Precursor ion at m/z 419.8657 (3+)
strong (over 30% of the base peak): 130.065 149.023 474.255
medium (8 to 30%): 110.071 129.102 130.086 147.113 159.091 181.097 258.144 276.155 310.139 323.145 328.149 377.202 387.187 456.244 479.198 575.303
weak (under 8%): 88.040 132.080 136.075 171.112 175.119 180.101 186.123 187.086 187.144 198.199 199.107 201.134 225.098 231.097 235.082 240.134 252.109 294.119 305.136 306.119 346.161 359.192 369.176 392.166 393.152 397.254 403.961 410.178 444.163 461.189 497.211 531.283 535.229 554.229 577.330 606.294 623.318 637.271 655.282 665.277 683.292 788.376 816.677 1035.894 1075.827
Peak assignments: 147.113 [y1] | 276.155 [y2] | 377.202 [y3] | 474.255 [y4] | 575.303 [y5] | 323.145 [b3] | 410.178 [b4] | 497.211 [b5] | 683.292 [b6] | 129.102 [y1-H2O] | 130.086 [y1-NH3] | 258.144 [y2-H2O] | 359.192 [y3-H2O] | 180.101 [y3-H2O²⁺] | 456.244 [y4-H2O] | 305.136 [b3-H2O] | 306.119 [b3-NH3] | 392.166 [b4-H2O] | 393.152 [b4-NH3] | 479.198 [b5-H2O] | 665.277 [b6-H2O] | 171.112 [TP-CO internal] | 181.097 [TP-H2O internal] | 199.107 [TP internal] | 225.098 [HS internal] | 231.097 [TE internal] | 252.109 [NH internal] | 310.139 [PTE-H2O internal] | 328.149 [PTE internal] | 110.071 [immonium H] | 159.091 [immonium W]
Candidate sequences:
#1 ANHSSWTPTEK (confidence 0.99)
Chemical formula: C54H80N16O19
Calculated mass: 1256.5786 Da
Intensity explained: 61%
Cleavages seen: 8 of 10
Precursor neutral mass: 1256.575 Da
Order taken from the database: A1-H3

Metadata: Species of origin: Schistosoma mansoni. Conditions of this sample: material: esophageal fragment of adult worm; time: adult, 45 days after mouse infection. Digestion was done with trypsin. MS instrument: Q Exactive HF.